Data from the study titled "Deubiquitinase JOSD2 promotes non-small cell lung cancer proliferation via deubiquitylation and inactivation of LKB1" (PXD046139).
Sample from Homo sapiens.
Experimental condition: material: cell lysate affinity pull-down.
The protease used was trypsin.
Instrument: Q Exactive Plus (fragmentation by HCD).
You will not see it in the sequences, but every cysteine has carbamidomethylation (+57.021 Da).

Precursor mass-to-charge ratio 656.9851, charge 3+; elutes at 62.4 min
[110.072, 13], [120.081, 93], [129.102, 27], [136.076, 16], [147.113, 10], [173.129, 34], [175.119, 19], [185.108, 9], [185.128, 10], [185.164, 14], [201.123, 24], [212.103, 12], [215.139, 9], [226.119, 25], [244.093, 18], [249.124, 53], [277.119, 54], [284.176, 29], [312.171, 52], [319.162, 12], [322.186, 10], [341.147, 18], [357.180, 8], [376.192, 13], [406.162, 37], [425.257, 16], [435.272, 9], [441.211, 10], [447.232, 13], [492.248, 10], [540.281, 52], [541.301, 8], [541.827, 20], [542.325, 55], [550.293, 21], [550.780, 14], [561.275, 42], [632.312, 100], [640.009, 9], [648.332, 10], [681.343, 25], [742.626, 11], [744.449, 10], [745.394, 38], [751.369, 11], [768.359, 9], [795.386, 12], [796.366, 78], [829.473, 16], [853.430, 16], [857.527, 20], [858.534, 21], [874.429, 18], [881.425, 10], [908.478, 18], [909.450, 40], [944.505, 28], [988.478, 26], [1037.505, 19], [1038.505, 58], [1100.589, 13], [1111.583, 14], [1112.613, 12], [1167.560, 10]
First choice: (+26)-VWLDPNETNEIANANSR [highly likely, 90%]
Modified residues: an acetaldehyde adduct on the N-terminus; Mass error: -0.1 ppm; Share of listed intensity explained: 29%; Bonds covered: 12 of 16; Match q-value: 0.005; From protein: Large ribosomal subunit protein eL19 (RPL19, P84098); Protein positions: 22-38; Taxon: Homo sapiens; Measured neutral mass: 1967.933 Da; Residues whose order the peaks leave open: V1-W2, P5-N6, E7-T8, N15-S16
Peak labels: y1+ at 175.12; a2+ at 284.18; b2+ at 312.17; int. PNE at 341.15; y3+ at 376.19; b3+ at 425.26; y4+ at 447.23; b4+ at 540.28; y5+ at 561.28; y6+ at 632.31; y7+ at 745.39; b6+ at 751.37; y8+ at 874.43; y9+ at 988.48